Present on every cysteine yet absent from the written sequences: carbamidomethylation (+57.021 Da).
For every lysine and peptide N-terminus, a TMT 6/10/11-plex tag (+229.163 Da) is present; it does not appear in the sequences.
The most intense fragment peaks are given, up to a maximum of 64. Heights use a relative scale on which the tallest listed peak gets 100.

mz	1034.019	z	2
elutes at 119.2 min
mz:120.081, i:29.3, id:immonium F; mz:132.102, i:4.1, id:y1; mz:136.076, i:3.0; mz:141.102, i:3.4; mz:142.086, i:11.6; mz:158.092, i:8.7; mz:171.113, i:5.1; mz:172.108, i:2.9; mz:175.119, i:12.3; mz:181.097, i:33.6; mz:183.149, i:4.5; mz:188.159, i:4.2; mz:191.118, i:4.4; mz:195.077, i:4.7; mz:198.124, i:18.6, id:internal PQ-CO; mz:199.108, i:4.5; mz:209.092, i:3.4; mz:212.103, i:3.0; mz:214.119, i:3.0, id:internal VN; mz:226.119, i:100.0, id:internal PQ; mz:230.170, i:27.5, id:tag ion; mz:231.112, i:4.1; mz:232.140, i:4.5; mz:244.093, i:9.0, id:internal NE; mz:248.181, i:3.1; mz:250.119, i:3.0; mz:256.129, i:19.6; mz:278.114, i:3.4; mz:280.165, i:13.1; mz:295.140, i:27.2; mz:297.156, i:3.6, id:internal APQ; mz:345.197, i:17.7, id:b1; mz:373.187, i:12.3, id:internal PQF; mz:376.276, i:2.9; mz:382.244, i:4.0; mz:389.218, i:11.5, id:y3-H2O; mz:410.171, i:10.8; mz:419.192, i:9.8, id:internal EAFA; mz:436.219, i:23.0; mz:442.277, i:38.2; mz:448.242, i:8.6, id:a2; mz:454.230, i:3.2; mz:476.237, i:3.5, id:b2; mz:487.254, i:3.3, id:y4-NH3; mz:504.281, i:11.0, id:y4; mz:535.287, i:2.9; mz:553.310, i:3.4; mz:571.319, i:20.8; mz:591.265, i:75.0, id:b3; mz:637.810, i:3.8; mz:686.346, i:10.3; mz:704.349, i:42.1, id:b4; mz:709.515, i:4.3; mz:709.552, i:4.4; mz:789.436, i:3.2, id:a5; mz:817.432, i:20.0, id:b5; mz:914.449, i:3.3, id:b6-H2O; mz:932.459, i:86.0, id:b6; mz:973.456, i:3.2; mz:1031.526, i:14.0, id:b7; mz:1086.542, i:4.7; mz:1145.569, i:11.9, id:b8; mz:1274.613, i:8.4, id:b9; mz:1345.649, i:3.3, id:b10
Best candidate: DMDLIDVNEAFAPQFL (confidence 99%)
PTMs: only the fixed ones; Molecular formula: C91[13C]4H144N19[15N]O29S; Calculated mass: 2066.0233 Da; Explained intensity: 62%; Cleavages seen: 12 of 15; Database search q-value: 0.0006; Protein: 3-ketoacyl-CoA thiolase, mitochondrial (Acaa2, Q8BWT1); Residues: 313-328; Protein's organism: Mus musculus; Termini: one end was not made by the enzyme

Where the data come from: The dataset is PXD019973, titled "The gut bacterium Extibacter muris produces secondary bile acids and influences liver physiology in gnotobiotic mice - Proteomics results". Sample: Mus musculus. Sample details: material: liver. The proteins were cleaved with trypsin. The data come from Q Exactive HF.